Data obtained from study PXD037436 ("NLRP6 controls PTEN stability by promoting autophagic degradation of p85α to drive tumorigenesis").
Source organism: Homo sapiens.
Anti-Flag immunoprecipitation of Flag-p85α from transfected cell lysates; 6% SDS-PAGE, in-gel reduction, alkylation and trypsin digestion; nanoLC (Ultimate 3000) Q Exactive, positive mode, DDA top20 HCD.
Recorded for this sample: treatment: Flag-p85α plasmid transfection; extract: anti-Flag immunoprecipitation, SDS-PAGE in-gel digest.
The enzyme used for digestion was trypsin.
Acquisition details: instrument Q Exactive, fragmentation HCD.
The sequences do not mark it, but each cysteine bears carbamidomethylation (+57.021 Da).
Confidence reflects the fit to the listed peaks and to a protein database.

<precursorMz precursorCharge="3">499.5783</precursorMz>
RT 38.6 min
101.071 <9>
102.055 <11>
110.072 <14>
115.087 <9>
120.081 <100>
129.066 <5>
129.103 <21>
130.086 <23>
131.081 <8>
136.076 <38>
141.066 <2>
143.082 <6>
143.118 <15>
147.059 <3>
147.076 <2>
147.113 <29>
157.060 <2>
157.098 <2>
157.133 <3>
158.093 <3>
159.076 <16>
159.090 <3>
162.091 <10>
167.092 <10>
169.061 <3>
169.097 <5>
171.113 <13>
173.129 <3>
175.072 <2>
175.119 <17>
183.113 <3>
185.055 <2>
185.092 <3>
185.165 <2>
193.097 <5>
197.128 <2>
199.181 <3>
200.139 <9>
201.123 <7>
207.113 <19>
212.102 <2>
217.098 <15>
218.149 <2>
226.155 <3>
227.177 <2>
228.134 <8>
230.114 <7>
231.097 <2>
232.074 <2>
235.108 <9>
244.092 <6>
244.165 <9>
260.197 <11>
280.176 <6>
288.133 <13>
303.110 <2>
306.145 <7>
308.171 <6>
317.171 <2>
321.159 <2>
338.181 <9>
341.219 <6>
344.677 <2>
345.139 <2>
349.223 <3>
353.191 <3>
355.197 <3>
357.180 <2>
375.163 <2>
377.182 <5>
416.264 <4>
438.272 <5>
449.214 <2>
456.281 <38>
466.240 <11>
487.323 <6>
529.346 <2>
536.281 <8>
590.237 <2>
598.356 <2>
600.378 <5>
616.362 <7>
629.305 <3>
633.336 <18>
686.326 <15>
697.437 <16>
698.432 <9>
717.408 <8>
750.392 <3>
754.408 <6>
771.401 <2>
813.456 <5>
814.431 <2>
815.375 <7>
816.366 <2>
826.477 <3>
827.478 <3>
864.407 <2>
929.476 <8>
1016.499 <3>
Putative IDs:
1. FSAASSDNTENLIK, 0.99
PTMs: none
Calculated monoisotopic mass: 1495.7155 Da
Mass error: -1.6 ppm
Share of listed intensity explained: 40%
Bond coverage: 8 of 13
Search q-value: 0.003
Species: Homo sapiens
Neutral mass: 1495.713 Da
Residues whose order the peaks leave open: F1-S2, S5-N8, N11-L12
Annotated peaks: {"y1+ +K": 147.113, "y2+ +I": 260.197, "y4+ +NL": 487.323, "y4++": 244.165, "y5+ +E": 616.362, "y6+ +T": 717.408, "b2+ +FS": 235.108, "b3+ +A": 306.145, "b4+ +A": 377.182, "y1-H2O+": 129.103, "y1-NH3+": 130.086, "y5-H2O+": 598.356, "y7-NH3+": 814.431, "y9-NH3+": 1016.499, "b2-H2O+": 217.098, "b3-H2O+": 288.133, "a2+": 207.113, "SAA-H2O internal": 212.102, "SAA internal": 230.114, "NLI internal": 341.219, "NTE internal": 345.139, "ENL internal": 357.180, "E immonium": 102.055, "F immonium": 120.081}